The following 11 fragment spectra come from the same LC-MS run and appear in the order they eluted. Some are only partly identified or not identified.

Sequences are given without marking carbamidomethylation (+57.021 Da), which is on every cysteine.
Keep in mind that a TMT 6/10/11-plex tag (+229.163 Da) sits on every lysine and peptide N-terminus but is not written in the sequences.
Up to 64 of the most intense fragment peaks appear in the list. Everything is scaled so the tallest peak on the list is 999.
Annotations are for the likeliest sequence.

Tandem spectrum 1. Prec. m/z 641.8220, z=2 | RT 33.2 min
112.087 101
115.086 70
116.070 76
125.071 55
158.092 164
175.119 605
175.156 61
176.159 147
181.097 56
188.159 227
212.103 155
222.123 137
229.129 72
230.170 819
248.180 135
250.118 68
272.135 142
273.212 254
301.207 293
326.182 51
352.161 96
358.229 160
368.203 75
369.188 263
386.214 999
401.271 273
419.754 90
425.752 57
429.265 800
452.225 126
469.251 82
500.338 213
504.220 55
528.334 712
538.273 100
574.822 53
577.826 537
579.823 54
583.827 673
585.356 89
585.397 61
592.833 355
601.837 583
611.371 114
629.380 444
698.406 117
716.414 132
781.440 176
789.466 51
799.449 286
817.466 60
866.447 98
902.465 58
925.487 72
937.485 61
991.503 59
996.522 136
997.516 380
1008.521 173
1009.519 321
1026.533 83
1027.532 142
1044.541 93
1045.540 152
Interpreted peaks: 175.119 -> y1+ +R | 386.214 -> y3+ +PN | 301.207 -> b1+ +A | 358.229 -> b2+ +G | 429.265 -> b3+ +A | 528.334 -> b4+ +V | 629.380 -> b5+ +T | 716.414 -> b6+ +S | 158.092 -> y1-NH3+ | 272.135 -> y2-NH3+ | 368.203 -> y3-H2O+ | 369.188 -> y3-NH3+ | 469.251 -> y4-H3PO4+ | 611.371 -> b5-H2O+ | 698.406 -> b6-H2O+ | 799.449 -> b7-H3PO4+ | 273.212 -> a1+ | 401.271 -> a3+ | 500.338 -> a4+ | 592.833 -> prec-H3PO4++ | 212.103 -> internal PN | 112.087 -> imm R-NH3 | 230.170 -> cleaved tag
Candidate peptides: {"AGAVTST[Phospho]PNR": "very strong, 98%"}
Precursor mass error: +1.0 ppm; Cleavages seen: 8 of 9; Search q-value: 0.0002; Stretches of unproven order: P8-N9

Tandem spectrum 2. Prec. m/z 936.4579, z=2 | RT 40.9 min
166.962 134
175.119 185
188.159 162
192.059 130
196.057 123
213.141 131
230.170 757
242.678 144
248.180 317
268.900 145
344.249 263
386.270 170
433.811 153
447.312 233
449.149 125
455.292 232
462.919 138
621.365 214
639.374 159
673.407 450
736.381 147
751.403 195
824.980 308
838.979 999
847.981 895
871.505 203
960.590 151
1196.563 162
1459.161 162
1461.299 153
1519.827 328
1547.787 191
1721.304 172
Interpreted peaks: 447.312 -> y2+ +AK | 673.407 -> y4+ +PE | 871.505 -> y6+ +PT | 386.270 -> b1+ +R | 455.292 -> b2-H3PO4+ | 639.374 -> b4-H3PO4+ | 230.170 -> cleaved tag
Candidate peptides: {"RS[Phospho]PSPS[Phospho]PTPEAK": "weak, 60%", "RSPS[Phospho]PS[Phospho]PTPEAK": "very weak, 30%"}
Localization is not certain.

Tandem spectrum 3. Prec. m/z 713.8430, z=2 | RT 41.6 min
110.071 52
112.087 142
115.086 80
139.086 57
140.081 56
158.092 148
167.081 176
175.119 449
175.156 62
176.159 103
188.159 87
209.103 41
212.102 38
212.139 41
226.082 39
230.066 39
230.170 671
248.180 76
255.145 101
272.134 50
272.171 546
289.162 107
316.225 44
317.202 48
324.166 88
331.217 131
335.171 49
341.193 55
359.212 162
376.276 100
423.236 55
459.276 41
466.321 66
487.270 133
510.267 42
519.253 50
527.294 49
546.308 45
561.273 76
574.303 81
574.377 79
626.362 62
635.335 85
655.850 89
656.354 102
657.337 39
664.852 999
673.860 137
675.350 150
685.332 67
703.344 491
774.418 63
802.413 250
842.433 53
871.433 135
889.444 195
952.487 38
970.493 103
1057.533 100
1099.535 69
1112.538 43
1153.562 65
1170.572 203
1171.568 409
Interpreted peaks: 175.119 -> y1+ +R | 272.171 -> y2+ +P | 359.212 -> b1+ +E | 487.270 -> b2+ +Q | 574.303 -> b3+ +S | 703.344 -> b4+ +E | 802.413 -> b5+ +V | 889.444 -> b6+ +S | 158.092 -> y1-NH3+ | 255.145 -> y2-NH3+ | 341.193 -> y3-H3PO4+ | 527.294 -> y5-H3PO4+ | 626.362 -> y6-H3PO4+ | 842.433 -> y8-H3PO4+ | 685.332 -> b4-H2O+ | 871.433 -> b6-H2O+ | 970.493 -> b7-H2O+ | 1057.533 -> b8-H3PO4+ | 331.217 -> a1+ | 459.276 -> a2+ | 546.308 -> a3+ | 675.350 -> a4+ | 774.418 -> a5+ | 664.852 -> prec-H3PO4++ | 112.087 -> imm R-NH3 | 230.170 -> cleaved tag
Candidate peptides: {"EQSEVSVS[Phospho]PR": "very strong, 99%"}
Precursor mass error: +0.7 ppm; Cleavages seen: 8 of 9; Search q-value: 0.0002; Stretches of unproven order: V7-S8

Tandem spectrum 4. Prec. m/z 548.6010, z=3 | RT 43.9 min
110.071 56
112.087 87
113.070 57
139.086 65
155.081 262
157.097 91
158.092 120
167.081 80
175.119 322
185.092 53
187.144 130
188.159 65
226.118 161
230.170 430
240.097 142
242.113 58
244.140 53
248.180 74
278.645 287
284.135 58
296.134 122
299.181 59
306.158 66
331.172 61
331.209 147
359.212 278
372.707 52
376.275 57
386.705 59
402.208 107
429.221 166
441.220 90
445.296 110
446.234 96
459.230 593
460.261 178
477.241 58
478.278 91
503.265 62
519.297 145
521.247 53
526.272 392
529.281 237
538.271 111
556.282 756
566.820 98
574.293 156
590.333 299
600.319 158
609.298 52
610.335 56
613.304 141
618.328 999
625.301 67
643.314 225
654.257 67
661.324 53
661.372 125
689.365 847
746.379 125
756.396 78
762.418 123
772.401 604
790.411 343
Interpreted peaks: 175.119 -> y1+ +R | 654.257 -> y6+ | 359.212 -> b1+ +E | 460.261 -> b2+ +T | 618.328 -> b4+ +SA | 689.365 -> b5+ +A | 790.411 -> b6+ +T | 158.092 -> y1-NH3+ | 244.140 -> y2-H3PO4+ | 331.172 -> y3-H3PO4+ | 402.208 -> y4-H3PO4+ | 459.230 -> y5-H3PO4+ | 556.282 -> y6-H3PO4+ | 278.645 -> y6-H3PO4++ | 643.314 -> y7-H3PO4+ | 756.396 -> y8-H3PO4+ | 529.281 -> b3-H2O+ | 600.319 -> b4-H2O+ | 772.401 -> b6-H2O+ | 519.297 -> a3+ | 590.333 -> a4+ | 661.372 -> a5+ | 762.418 -> a6+ | 155.081 -> internal PG | 157.097 -> internal SP-CO | 167.081 -> internal SP-H2O | 185.092 -> internal SP | 226.118 -> internal PGA | 242.113 -> internal SPG | 112.087 -> imm R-NH3 | 230.170 -> cleaved tag
Candidate peptides: {"ETSAATLSPGASS[Phospho]R": "strong, 85%", "ETSAATLSPGAS[Phospho]SR": "very weak, 10%"}
Localization is not certain.
Precursor mass error: +2.8 ppm; Cleavages seen: 7 of 13; Stretches of unproven order: S3-A4, L7-S8, P9-S13

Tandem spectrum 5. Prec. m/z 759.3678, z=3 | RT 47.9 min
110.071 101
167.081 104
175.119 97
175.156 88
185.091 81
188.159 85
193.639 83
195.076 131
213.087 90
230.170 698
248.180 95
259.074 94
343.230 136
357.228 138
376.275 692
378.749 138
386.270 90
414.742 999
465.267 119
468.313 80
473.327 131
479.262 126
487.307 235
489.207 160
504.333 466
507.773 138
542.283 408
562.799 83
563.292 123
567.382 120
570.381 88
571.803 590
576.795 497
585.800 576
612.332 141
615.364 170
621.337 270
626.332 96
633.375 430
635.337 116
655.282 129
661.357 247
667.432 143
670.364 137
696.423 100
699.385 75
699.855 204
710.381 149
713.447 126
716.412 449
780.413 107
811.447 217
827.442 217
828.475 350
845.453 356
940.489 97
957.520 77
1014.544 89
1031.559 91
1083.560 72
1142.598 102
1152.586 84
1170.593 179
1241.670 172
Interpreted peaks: 376.275 -> y1+ +K | 504.333 -> y2+ +Q | 633.375 -> y3+ +E | 780.413 -> y4+ +M[Oxidation] | 386.270 -> b1+ +R | 193.639 -> b1++ | 713.447 -> b4+ +VVE | 357.228 -> b4++ | 828.475 -> b5+ +D | 414.742 -> b5++ | 957.520 -> b6+ +E | 479.262 -> b6++ | 1014.544 -> b7+ +G | 507.773 -> b7++ | 487.307 -> y2-NH3+ | 615.364 -> y3-H2O+ | 716.412 -> y4-CH4SO+ | 845.453 -> y5-CH4SO+ | 1031.559 -> y7-CH4SO+ | 468.313 -> b2-NH3+ | 567.382 -> b3-NH3+ | 696.423 -> b4-NH3+ | 811.447 -> b5-NH3+ | 940.489 -> b6-NH3+ | 1083.560 -> b8-H3PO4+ | 542.283 -> b8-H3PO4++ | 1170.593 -> b9-H3PO4+ | 585.800 -> b9-H3PO4++ | 635.337 -> b10-H3PO4++ | 699.855 -> b11-H3PO4++ | 230.170 -> cleaved tag
Candidate peptides: {"RVVEDEGS[Phospho]SVEM[Oxidation]EQK": "strong, 90%", "RVVEDEGSS[Phospho]VEM[Oxidation]EQK": "very weak, 5%"}
Localization is not certain.
Precursor mass error: +0.3 ppm; Cleavages seen: 9 of 14; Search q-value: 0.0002; Stretches of unproven order: V2-E4, S8-E11

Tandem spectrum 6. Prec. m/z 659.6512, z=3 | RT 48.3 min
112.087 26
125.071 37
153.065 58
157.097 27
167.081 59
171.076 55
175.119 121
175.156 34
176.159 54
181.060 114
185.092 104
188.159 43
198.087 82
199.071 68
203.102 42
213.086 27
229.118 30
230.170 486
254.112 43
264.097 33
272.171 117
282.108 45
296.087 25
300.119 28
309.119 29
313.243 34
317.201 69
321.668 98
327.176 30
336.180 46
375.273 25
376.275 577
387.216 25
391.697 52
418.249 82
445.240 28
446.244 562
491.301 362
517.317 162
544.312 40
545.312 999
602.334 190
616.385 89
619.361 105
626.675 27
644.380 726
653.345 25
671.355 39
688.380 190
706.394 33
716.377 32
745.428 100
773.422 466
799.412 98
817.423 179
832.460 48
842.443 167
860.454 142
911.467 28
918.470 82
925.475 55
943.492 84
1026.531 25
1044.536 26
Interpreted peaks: 376.275 -> y1+ +K | 491.301 -> y2+ +D | 619.361 -> y3+ +Q | 317.201 -> b1+ +S | 446.244 -> b2+ +E | 545.312 -> b3+ +V | 644.380 -> b4+ +V | 773.422 -> b5+ +E | 860.454 -> b6+ +S | 602.334 -> y3-NH3+ | 688.380 -> y4-H3PO4+ | 817.423 -> y5-H3PO4+ | 918.470 -> y6-H3PO4+ | 842.443 -> b6-H2O+ | 943.492 -> b7-H2O+ | 1044.536 -> b8-H2O+ | 418.249 -> a2+ | 517.317 -> a3+ | 616.385 -> a4+ | 745.428 -> a5+ | 832.460 -> a6+ | 185.092 -> internal TT-H2O | 203.102 -> internal TT | 229.118 -> internal EV | 230.170 -> cleaved tag
Candidate peptides: {"SEVVESTTES[Phospho]QDK": "weak, 60%", "SEVVESTT[Phospho]ESQDK": "very weak, 35%"}
Localization is not certain.

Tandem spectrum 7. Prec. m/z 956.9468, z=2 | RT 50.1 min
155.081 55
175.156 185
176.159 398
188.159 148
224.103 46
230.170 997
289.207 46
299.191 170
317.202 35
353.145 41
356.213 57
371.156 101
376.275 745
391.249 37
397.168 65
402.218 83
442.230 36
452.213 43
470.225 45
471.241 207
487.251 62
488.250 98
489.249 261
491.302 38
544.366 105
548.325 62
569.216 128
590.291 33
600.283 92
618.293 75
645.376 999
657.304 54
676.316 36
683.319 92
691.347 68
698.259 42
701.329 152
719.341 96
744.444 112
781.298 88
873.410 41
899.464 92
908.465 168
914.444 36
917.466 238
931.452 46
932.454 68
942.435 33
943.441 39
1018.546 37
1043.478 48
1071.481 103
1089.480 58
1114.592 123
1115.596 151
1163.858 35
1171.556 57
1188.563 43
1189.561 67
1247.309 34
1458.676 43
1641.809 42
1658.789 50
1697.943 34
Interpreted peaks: 376.275 -> y1+ +K | 491.302 -> y2+ +D | 548.325 -> y3+ +G | 645.376 -> y4+ +P | 744.444 -> y5+ +V | 1114.592 -> y9+ | 397.168 -> b1+ +S[Phospho] | 569.216 -> b3+ +GD | 698.259 -> b4+ +E | 356.213 -> b2-H3PO4+ | 471.241 -> b3-H3PO4+ | 600.283 -> b4-H3PO4+ | 701.329 -> b5-H3PO4+ | 781.298 -> b5-H2O+ | 942.435 -> b8-H3PO4+ | 1071.481 -> b9-H3PO4+ | 371.156 -> internal PGSE | 470.225 -> internal PGSEV | 230.170 -> cleaved tag | 943.441 -> b8-H3PO4+ M+1 | 1115.596 -> y9+ M+1
Candidate peptides: {"S[Phospho]GDETPGSEVPGDK": "very strong, 99%"}
Precursor mass error: -4.1 ppm; Cleavages seen: 9 of 13; Stretches of unproven order: G2-D3, P6-E9

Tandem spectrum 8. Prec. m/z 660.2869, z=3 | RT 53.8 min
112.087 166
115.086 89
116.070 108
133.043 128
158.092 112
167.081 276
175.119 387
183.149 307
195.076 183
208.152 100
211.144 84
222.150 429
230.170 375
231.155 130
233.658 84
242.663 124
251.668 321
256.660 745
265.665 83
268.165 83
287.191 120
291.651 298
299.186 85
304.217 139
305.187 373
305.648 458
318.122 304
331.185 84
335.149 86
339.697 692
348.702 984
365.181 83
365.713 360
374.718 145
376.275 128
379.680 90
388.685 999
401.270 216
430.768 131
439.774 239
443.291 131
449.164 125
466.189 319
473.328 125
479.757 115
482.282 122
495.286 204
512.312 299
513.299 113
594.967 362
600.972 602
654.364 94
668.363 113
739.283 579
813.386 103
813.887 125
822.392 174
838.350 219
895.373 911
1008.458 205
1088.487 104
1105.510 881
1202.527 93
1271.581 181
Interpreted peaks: 175.119 -> y1+ +R | 335.149 -> y2+ +C | 466.189 -> y3+ +M | 739.283 -> y6+ +GSE | 838.350 -> y7+ +V | 895.373 -> y8+ +G | 1008.458 -> y9+ +I | 1105.510 -> y10+ +P | 287.191 -> b1+ +G | 443.291 -> b2+ +R | 222.150 -> b2++ | 305.648 -> b3++ +S[Phospho] | 158.092 -> y1-NH3+ | 318.122 -> y2-NH3+ | 449.164 -> y3-NH3+ | 1088.487 -> y10-NH3+ | 1271.581 -> y12-H3PO4+ | 512.312 -> b3-H3PO4+ | 256.660 -> b3-H3PO4++ | 305.187 -> b4-H3PO4++ | 388.685 -> b5-H3PO4++ | 183.149 -> internal PI-CO | 211.144 -> internal PI | 268.165 -> internal PIG | 112.087 -> imm R-NH3 | 133.043 -> imm C(cam) | 230.170 -> cleaved tag
Candidate peptides: {"GRS[Phospho]PS[Phospho]PIGVGSEMCR": "very strong, 99%"}
Precursor mass error: -0.9 ppm; Cleavages seen: 11 of 14; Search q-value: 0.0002; Stretches of unproven order: P4-S5, G10-E12

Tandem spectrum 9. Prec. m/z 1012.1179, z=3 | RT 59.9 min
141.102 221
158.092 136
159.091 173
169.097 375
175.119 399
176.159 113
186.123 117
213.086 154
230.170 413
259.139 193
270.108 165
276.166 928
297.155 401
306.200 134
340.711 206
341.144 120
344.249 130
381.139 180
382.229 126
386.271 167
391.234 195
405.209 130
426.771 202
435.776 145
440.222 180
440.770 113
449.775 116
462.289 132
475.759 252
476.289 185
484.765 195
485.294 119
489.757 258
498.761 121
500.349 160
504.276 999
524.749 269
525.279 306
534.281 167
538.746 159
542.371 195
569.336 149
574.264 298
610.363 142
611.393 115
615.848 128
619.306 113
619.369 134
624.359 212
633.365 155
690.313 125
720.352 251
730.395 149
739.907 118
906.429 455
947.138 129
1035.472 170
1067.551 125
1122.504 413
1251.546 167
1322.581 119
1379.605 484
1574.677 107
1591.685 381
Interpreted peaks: 175.119 -> y1+ +R | 276.166 -> y2+ +T | 405.209 -> y3+ +E | 504.276 -> y4+ +V | 619.306 -> y5+ +D | 720.352 -> y6+ +T | 906.429 -> y7+ +W | 1035.472 -> y8+ +E | 1122.504 -> y9+ +S | 1251.546 -> y10+ +E | 1322.581 -> y11+ +A | 1379.605 -> y12+ +G | 690.313 -> y12++ | 1591.685 -> y14+ +PD | 386.271 -> b1+ +R | 542.371 -> b2+ +R | 538.746 -> b6++ | 574.264 -> b7++ +A | 158.092 -> y1-NH3+ | 259.139 -> y2-NH3+ | 611.393 -> b3-H3PO4+ | 306.200 -> b3-H3PO4++ | 440.222 -> b5-H3PO4++ | 489.757 -> b6-H3PO4++ | 525.279 -> b7-H3PO4++ | 141.102 -> internal AP-CO | 169.097 -> internal AP | 213.086 -> internal PD | 270.108 -> internal PDG | 297.155 -> internal PAQ | 341.144 -> internal QPD | 159.091 -> imm W | 230.170 -> cleaved tag
Candidate peptides: {"RRS[Phospho]S[Phospho]TVAPAQPDGAESEWTDVETR": "weak, 50%", "RRS[Phospho]ST[Phospho]VAPAQPDGAESEWTDVETR": "weak, 45%"}
Localization is not certain.

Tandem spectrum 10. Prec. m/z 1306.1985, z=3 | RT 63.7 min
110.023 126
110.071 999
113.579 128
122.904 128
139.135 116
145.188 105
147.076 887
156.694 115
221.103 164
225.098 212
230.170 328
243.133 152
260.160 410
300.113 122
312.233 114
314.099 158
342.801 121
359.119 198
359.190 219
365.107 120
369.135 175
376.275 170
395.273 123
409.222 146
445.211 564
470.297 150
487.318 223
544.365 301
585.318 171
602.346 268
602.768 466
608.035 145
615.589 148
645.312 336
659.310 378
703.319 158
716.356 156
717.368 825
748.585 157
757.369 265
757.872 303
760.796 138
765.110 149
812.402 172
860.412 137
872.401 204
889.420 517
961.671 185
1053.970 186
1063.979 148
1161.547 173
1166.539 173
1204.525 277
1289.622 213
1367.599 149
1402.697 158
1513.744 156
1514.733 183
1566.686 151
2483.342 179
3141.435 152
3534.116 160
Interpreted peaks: 147.076 -> y1+ +Q | 260.160 -> y2+ +L | 487.318 -> b2+ +TR | 602.346 -> b3+ +D | 717.368 -> b4+ +D | 359.190 -> b4++ | 889.420 -> b6+ +GD | 445.211 -> b6++ | 1204.525 -> b9+ +EEG | 602.768 -> b9++ | 659.310 -> b10++ +L | 243.133 -> y2-NH3+ | 585.318 -> b3-NH3+ | 757.369 -> b5-NH3+ | 872.401 -> b6-NH3+ | 225.098 -> internal HS | 359.119 -> internal ADDG | 110.071 -> imm H | 230.170 -> cleaved tag
Candidate peptides: {"TRDDGDEEGLLT[Phospho]HSEEELEHS[Phospho]QDTDADDGALQ": "weak, 40%", "TRDDGDEEGLLT[Phospho]HSEEELEHSQDT[Phospho]DADDGALQ": "very weak, 25%", "TRDDGDEEGLLT[Phospho]HS[Phospho]EEELEHSQDTDADDGALQ": "very weak, 20%"}
Localization is not certain.

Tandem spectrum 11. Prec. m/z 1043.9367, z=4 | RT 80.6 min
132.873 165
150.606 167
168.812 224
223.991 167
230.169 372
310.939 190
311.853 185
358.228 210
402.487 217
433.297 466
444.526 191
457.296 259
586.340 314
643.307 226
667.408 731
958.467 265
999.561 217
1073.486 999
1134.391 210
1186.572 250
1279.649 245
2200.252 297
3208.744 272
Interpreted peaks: 433.297 -> y2+ +GK | 667.408 -> y4+ +PH | 358.228 -> b2+ +GA | 457.296 -> b3+ +V | 586.340 -> b4+ +E | 958.467 -> b7+ +NEE | 1073.486 -> b8+ +D | 1186.572 -> b9+ +L | 230.169 -> cleaved tag
Candidate peptides: {"GAVENEEDLPELS[Phospho]DS[Phospho]GDEAAWEDEDDADLPHGK": "strong, 90%"}
Precursor mass error: -4.1 ppm; Cleavages seen: 8 of 32; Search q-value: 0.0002; Stretches of unproven order: G1-A2, N5-E7, P10-L29, P30-H31, G32-K33

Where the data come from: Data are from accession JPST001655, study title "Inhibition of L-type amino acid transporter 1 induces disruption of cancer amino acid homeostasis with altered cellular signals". The material is from Homo sapiens. Phosphoproteomics of three human biliary tract cancer cell lines treated briefly with the LAT1 inhibitor JPH203 versus untreated controls. Cells were treated for 15 or 30 minutes to find immediate phosphorylation signaling changes. Sample conditions: material: biliary tract cancer cells; strain: KKU-100; time: 30 min; extract: Fe(III)-IMAC phosphopeptide enrichment. Enzyme used for proteolysis: trypsin. Note that the instrument was Q Exactive.